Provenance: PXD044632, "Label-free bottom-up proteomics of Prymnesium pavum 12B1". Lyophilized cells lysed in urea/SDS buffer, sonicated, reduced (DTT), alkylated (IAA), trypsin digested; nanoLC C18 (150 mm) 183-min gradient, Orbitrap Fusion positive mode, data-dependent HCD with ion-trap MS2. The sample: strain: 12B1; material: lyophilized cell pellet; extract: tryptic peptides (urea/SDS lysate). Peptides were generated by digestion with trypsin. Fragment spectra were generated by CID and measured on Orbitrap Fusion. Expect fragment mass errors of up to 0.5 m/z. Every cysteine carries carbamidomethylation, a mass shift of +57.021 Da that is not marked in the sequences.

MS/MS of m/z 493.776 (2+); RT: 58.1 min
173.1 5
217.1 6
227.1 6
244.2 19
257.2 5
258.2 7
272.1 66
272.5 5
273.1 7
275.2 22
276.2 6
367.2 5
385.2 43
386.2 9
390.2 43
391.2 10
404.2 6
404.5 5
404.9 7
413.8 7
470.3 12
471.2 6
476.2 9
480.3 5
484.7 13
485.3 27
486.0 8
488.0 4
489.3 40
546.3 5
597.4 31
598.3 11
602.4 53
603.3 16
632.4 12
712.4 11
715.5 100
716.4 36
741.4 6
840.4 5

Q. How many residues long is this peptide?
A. 9 residues long.

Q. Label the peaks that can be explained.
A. {"y2+": 275.2, "y3+": 390.2, "y4+": 489.3, "y5+": 602.4, "y6+": 715.5, "b2+": 173.1, "b3+": 272.1, "b4+": 385.2, "b6+": 597.4, "b7+": 712.4, "b8+": 840.4, "y2-H2O+": 257.2, "y2-NH3+": 258.2, "b4-H2O+": 367.2, "b5-H2O+": 480.3, "a3+": 244.2, "a5+": 470.3, "precursor-H2O++": 484.7, "b4+ 13C": 386.2, "y3+ 13C": 391.2, "b6+ 13C": 598.3, "y5+ 13C": 603.3, "y6+ 13C": 716.4}

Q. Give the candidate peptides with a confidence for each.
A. DGVLLVDQK [secure]